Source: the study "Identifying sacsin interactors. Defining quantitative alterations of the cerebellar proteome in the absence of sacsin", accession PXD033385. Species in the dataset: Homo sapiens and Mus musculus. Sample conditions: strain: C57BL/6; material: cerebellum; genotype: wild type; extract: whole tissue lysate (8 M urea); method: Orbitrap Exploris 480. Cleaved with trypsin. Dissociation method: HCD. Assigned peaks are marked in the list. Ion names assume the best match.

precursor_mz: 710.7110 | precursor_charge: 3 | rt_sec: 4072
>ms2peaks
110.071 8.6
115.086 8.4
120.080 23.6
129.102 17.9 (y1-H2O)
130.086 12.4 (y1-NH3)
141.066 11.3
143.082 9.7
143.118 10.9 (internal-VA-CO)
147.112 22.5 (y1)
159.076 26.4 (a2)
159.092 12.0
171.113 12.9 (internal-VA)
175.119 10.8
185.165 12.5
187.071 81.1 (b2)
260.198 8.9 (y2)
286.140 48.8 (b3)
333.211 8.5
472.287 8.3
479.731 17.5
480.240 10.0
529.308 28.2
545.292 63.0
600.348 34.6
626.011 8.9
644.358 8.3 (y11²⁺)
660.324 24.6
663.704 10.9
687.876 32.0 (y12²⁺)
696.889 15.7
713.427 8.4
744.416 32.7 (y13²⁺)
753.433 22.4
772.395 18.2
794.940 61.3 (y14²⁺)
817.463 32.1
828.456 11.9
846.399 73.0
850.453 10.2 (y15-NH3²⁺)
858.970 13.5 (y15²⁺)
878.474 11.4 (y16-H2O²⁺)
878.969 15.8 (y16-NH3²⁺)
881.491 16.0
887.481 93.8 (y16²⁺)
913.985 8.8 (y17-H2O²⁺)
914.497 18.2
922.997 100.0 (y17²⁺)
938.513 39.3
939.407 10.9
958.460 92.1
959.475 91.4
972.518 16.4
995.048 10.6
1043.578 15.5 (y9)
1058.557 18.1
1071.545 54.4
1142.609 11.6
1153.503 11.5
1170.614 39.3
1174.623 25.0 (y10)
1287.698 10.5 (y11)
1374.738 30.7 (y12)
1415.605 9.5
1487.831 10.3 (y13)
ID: GEVAGQTLSLMEQLRGEALK, 99%
Modifications: none | Elemental formula: C90H156N26O31S | Mass error: -1.8 ppm | Bonds covered: 12 of 19 | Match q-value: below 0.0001 | Protein's organism: Mus musculus | Neutral mass: 2129.111 Da | Residues the ladder does not order: G1-E2, E12-A18
Likely interfering peptide: GRISVGSDADLVIWDPDSVK (3+), giving y3 333.21, y5 545.29, y6 660.32, b8 772.40, y7 846.40, b10 958.46, y9 1058.56, b11 1071.55, b12 1170.61